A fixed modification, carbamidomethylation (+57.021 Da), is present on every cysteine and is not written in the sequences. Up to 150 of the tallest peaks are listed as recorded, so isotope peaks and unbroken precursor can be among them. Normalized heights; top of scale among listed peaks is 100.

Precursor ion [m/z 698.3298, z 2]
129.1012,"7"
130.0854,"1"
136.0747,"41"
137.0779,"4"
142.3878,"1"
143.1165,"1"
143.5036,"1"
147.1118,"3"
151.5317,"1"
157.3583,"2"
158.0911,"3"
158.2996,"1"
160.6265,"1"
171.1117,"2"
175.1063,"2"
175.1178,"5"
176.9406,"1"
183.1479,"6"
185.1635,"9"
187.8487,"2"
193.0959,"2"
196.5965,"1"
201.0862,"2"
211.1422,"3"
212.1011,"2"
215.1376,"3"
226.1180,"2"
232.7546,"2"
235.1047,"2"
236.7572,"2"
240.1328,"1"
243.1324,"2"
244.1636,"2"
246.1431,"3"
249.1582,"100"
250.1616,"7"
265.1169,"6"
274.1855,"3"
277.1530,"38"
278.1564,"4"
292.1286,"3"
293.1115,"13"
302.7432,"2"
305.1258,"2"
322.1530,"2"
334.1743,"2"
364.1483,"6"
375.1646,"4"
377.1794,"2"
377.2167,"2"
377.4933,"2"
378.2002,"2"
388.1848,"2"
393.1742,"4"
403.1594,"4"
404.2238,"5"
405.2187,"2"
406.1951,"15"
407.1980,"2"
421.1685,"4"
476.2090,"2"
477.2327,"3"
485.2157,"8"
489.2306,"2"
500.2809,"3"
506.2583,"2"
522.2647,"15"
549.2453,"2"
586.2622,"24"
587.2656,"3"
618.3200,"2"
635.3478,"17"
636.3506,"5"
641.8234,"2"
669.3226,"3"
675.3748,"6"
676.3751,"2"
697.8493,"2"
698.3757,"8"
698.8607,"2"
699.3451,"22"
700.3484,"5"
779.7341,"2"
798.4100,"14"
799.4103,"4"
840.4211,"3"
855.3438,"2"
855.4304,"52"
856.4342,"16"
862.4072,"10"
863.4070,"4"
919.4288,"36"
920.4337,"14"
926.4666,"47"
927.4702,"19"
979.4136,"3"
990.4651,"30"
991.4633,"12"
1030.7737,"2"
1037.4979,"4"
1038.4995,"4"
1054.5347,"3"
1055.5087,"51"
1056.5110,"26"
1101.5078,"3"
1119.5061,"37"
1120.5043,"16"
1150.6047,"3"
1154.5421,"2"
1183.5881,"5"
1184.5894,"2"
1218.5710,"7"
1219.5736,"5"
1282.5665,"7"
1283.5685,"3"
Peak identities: y(1) 175.12; y(2) 322.15; y(3) 485.22; y(4) 586.26; y(6) 862.41; y(7) 919.43; y(8) 990.47; y(9) 1119.51; y(10) 1282.57; b(2) 277.15; b(3) 406.20; b(4) 477.23; y(1)-NH3 158.09; y(2)-NH3 305.13; y(4)-CH4SO 522.26; y(5)-CH4SO 635.35; y(6)-CH4SO 798.41; y(7)-CH4SO 855.43; y(8)-CH4SO 926.47; y(9)-CH4SO 1055.51; y(10)-CH4SO 1218.57; b(3)-H2O 388.18; a(2) 249.16; a(3) 378.20; int EA 201.09; int IT 215.14; int TY 265.12; int AGY 292.13; int YE 293.11; int GYI 334.17; int YEA 364.15; int YEAG 421.17; imm Y 136.07; imm Y isotope 137.08; a(2) isotope 250.16; b(2) isotope 278.16; b(3) isotope 407.20; y(4) isotope 587.27; y(5)-CH4SO isotope 636.35; y(6)-CH4SO isotope 799.41; y(7)-CH4SO isotope 856.43; y(6) isotope 863.41; y(7) isotope 920.43; y(8)-CH4SO isotope 927.47; y(8) isotope 991.46; y(9)-CH4SO isotope 1056.51; y(9) isotope 1120.50; y(10)-CH4SO isotope 1219.57; y(10) isotope 1283.57
Candidates, best first: {"LYEAGYITYM(ox)R": "99%"}
Calculated mass: 1394.6540 Da
Mass error: -6.4 ppm
Intensity explained: 79%
Bond coverage: 9 of 10
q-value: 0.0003
Measured neutral mass: 1394.645 Da

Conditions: The peptides come from proteins digested with trypsin. MS instrument: Orbitrap Fusion Lumos | fragmentation: HCD.